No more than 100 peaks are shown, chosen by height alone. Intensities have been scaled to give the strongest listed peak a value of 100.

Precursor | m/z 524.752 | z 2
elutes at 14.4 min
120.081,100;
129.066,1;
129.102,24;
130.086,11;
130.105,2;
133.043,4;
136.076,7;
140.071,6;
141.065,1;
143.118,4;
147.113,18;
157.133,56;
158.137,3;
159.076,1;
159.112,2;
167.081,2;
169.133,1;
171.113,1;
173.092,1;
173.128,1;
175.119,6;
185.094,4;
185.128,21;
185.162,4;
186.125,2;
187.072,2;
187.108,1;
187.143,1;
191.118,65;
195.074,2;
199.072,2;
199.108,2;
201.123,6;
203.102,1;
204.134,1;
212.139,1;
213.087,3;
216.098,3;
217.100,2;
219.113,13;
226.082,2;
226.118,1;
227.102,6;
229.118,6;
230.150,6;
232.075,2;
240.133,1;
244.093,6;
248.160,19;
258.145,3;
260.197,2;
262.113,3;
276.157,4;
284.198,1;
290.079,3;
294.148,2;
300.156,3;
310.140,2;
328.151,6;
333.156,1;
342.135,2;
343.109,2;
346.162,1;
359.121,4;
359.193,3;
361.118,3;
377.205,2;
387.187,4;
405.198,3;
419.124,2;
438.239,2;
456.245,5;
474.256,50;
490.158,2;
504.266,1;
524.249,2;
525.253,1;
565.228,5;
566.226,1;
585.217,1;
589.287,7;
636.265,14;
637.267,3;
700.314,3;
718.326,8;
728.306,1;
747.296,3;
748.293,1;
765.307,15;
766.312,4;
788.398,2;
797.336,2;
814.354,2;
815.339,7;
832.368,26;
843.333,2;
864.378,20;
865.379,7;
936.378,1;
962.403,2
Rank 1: AIVEAC[Carbamidomethyl]EEK (almost certain, 99%)
Matched intensity: 34% | Bonds covered: 7 of 8 | Observed mass: 1047.489 Da
Explained peaks: 147.11 y(1)+ | 276.16 y(2)+ | 405.20 y(3)+ | 565.23 y(4)+ | 636.27 y(5)+ | 765.31 y(6)+ | 864.38 y(7)+ | 185.13 b(2)+ | 284.20 b(3)+ | 129.10 y(1)-H2O+ | 130.09 y(1)-NH3+ | 258.15 y(2)-H2O+ | 387.19 y(3)-H2O+ | 747.30 y(6)-H2O+ | 157.13 a(2)+ | 300.16 int(VEA) | 343.11 int(EAC[Carbamidomethyl]-H2O) | 361.12 int(EAC[Carbamidomethyl]) | 419.12 int(C[Carbamidomethyl]EE) | 490.16 int(EAC[Carbamidomethyl]E) | 133.04 imm. C(cam) | 130.11 y(1)-H2O+ iso1 | 158.14 a(2)+ iso1 | 566.23 y(4)+ iso1 | 637.27 y(5)+ iso1 | 748.29 y(6)-H2O+ iso1 | 766.31 y(6)+ iso1 | 865.38 y(7)+ iso1
Further peaks fit a co-eluting peptide: AFNEDPETK/2 at m/z 525.74, with 219.11 b(2)+ | 248.16 y(2)+ | 333.16 b(3)+ | 377.21 y(3)+ | 474.26 y(4)+ | 718.33 y(6)+ | 832.37 y(7)+

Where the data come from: Proteins were cut into peptides with trypsin. Spectra were acquired by HCD fragmentation; the instrument was Q Exactive HF.